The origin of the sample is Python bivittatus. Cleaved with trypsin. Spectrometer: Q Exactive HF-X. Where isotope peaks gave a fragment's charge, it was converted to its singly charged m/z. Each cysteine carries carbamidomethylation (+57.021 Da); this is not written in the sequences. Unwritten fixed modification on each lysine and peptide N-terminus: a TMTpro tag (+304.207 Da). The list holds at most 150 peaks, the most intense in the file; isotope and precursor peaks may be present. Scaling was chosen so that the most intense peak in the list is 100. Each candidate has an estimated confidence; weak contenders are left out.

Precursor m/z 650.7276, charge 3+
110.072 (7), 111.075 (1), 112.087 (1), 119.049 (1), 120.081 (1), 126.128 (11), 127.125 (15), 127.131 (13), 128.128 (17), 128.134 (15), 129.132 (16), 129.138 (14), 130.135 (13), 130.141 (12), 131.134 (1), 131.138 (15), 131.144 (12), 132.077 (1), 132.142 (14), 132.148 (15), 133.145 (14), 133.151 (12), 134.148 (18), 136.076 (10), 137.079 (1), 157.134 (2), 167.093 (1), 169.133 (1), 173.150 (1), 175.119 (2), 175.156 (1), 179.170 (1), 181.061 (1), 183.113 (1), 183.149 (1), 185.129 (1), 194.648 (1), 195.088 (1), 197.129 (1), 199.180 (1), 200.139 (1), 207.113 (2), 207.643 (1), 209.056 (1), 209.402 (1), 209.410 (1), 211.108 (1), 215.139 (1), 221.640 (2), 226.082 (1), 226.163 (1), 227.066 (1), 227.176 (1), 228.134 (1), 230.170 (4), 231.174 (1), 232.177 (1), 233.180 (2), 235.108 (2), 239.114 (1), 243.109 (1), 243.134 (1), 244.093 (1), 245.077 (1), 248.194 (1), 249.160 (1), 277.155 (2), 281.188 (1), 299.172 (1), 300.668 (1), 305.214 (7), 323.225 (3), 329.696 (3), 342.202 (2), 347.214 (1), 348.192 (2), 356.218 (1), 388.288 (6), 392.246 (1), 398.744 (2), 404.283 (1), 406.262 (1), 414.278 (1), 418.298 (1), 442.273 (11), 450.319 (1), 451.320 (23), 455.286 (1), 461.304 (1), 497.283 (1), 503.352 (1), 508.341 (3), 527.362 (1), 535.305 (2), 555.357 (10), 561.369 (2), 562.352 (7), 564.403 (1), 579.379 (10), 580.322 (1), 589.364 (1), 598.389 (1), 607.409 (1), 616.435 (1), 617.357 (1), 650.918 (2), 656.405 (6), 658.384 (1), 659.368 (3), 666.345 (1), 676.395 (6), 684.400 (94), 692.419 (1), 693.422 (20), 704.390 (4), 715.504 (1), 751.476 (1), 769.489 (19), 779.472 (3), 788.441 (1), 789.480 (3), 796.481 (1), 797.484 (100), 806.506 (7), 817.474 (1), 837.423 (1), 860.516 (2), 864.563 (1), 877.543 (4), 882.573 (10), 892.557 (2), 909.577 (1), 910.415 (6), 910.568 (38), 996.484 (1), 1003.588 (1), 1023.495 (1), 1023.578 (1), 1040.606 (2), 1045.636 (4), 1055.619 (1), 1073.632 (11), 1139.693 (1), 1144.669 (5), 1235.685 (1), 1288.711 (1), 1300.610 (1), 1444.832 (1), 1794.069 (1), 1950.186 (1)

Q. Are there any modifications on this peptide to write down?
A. Negative.

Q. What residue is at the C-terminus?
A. The residue is lysine (K).

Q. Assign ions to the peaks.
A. 451.320 -> y1, 226.163 -> y1^2, 579.379 -> y2, 693.422 -> y3, 347.214 -> y3^2, 806.506 -> y4, 877.543 -> y5, 1040.606 -> y6, 442.273 -> b1, 221.640 -> b1^2, 555.357 -> b2, 684.400 -> b3, 797.484 -> b4, 910.568 -> b5, 1073.632 -> b6, 1144.669 -> b7, 561.369 -> y2-H2O, 562.352 -> y2-NH3, 676.395 -> y3-NH3, 789.480 -> y4-NH3, 860.516 -> y5-NH3, 1023.578 -> y6-NH3, 779.472 -> b4-H2O, 892.557 -> b5-H2O, 1055.619 -> b6-H2O, 414.278 -> a1, 527.362 -> a2, 656.405 -> a3, 769.489 -> a4, 882.573 -> a5, 1045.636 -> a6, 157.134 -> AI-CO internal, 185.129 -> AI internal, 199.180 -> II-CO internal, 200.139 -> IN-CO internal, 207.113 -> YA-CO internal, 215.139 -> LE-CO internal, 227.176 -> II internal, 228.134 -> IN internal, 235.108 -> YA internal, 243.109 -> NQ internal, 243.134 -> LE internal, 249.160 -> IY-CO internal, 277.155 -> IY internal, 299.172 -> AIN internal, 348.192 -> IYA internal, 356.218 -> LEI internal, 110.072 -> imm. H, 136.076 -> imm. Y, 305.214 -> cleaved tag, 126.128 -> reporter, 127.125 -> reporter, 127.131 -> reporter, 128.128 -> reporter, 128.134 -> reporter, 129.132 -> reporter, 129.138 -> reporter, 130.135 -> reporter, 130.141 -> reporter, 131.134 -> reporter, 131.138 -> reporter, 131.144 -> reporter, 132.142 -> reporter, 132.148 -> reporter, 133.145 -> reporter, 133.151 -> reporter, 134.148 -> reporter, 111.075 -> imm. H iso1, 137.079 -> imm. Y iso1

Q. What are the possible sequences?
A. HLEIIYAINQK
Confidence: confident, 99%

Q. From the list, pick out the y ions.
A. y1, y2, y3, y4, y5 and y6.

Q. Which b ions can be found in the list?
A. b1, b2, b3, b4, b5, b6 and b7.

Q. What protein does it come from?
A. Alpha-1,4 glucan phosphorylase (LOC103048179, A0A9F2WBX9), residues 400 to 410.